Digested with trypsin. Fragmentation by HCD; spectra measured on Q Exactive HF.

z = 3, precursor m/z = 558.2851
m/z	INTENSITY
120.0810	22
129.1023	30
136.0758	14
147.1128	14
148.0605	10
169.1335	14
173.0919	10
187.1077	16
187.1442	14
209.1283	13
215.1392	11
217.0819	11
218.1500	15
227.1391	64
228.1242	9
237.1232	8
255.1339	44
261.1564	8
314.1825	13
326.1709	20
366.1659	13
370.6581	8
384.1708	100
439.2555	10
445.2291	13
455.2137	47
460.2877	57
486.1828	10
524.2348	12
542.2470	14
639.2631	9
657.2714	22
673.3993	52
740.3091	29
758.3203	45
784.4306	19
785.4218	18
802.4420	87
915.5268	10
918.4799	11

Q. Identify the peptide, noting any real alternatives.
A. EVEPSDTIENVK[+114.0429]AK, 99%

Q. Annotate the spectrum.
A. 147.1128 (y1); 218.1500 (y2); 460.2877 (y3); 673.3993 (y5); 802.4420 (y6); 915.5268 (y7); 455.2137 (b4); 542.2470 (b5); 657.2714 (b6); 758.3203 (b7); 129.1023 (y1-H2O); 784.4306 (y6-H2O); 785.4218 (y6-NH3); 524.2348 (b5-H2O); 639.2631 (b6-H2O); 740.3091 (b7-H2O); 187.1442 (TI-CO internal); 215.1392 (TI internal); 217.0819 (DT internal); 314.1825 (K[+114.0429]A internal); 326.1709 (VEP internal)

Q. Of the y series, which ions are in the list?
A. y1, y2, y3, y5, y6 and y7.

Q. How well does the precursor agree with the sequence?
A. Referenced to the computed m/z of 558.2845, the error is +1.2 ppm.

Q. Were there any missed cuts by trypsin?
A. It has none.